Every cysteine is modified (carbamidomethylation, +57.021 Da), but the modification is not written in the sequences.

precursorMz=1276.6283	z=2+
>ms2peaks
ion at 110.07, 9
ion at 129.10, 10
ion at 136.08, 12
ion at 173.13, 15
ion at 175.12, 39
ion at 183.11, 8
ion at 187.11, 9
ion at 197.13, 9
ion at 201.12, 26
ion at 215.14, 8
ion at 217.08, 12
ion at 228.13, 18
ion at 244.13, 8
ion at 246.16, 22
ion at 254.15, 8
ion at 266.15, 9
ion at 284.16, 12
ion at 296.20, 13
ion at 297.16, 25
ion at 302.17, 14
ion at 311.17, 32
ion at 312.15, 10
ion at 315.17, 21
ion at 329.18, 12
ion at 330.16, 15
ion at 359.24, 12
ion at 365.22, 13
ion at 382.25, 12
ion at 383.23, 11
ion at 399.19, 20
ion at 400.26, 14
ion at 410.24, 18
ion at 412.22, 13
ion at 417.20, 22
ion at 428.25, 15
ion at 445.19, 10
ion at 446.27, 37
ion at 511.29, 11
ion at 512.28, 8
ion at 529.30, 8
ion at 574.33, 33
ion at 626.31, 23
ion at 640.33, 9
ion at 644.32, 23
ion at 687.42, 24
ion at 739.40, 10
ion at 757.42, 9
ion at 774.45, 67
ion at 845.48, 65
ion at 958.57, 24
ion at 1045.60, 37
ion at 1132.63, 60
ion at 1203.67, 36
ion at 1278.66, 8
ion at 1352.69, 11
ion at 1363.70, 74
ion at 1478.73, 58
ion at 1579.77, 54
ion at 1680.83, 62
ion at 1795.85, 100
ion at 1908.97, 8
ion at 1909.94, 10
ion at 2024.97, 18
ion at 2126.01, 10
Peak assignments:
175.12: y1
246.16: y2
359.24: y3
446.27: y4
574.33: y5
687.42: y6
774.45: y7
845.48: y8
958.57: y9
1045.60: y10
1132.63: y11
1203.67: y12
1363.70: y13
1478.73: y14
1579.77: y15
1680.83: y16
1795.85: y17
228.13: b3
315.17: b4
428.25: b5
529.30: b6
644.32: b7
297.16: b4-H2O
410.24: b5-H2O
511.29: b6-H2O
626.31: b7-H2O
739.40: b8-H2O
400.26: a5
173.13: int. SL-CO
183.11: int. SL-H2O
187.11: int. VS
197.13: int. LT-H2O
201.12: int. SL
215.14: int. LT
217.08: int. TD
244.13: int. GVS
284.16: int. SLT-H2O
302.17: int. SLT
311.17: int. SLQ-H2O
329.18: int. SLQ
330.16: int. LTD
417.20: int. SLTD
445.19: int. TDID
Leading candidate: AGVSLTDIDTTDCASSLASLQSLAR 0.99
Mods: only the fixed ones
Elemental formula: C104H178N30O42S
Share of listed intensity explained: 84%
Cleavages seen: 22 of 24
Order not shown by the fragments: A1-V3

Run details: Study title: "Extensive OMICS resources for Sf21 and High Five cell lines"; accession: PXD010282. Species listed for the study: Spodoptera frugiperda and Trichoplusia ni. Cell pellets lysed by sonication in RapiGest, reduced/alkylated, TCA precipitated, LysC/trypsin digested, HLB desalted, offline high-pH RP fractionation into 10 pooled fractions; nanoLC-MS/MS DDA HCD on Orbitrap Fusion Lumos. Sample details: strain: Sf21; material: cells; extract: tryptic peptides, high pH reversed-phase prefractionated; method: MaxQuant Andromeda peak list, HCD FTMS. The peptides come from proteins digested with trypsin. Fragment m/z values are singly charged equivalents where a charge could be assigned, and as recorded otherwise.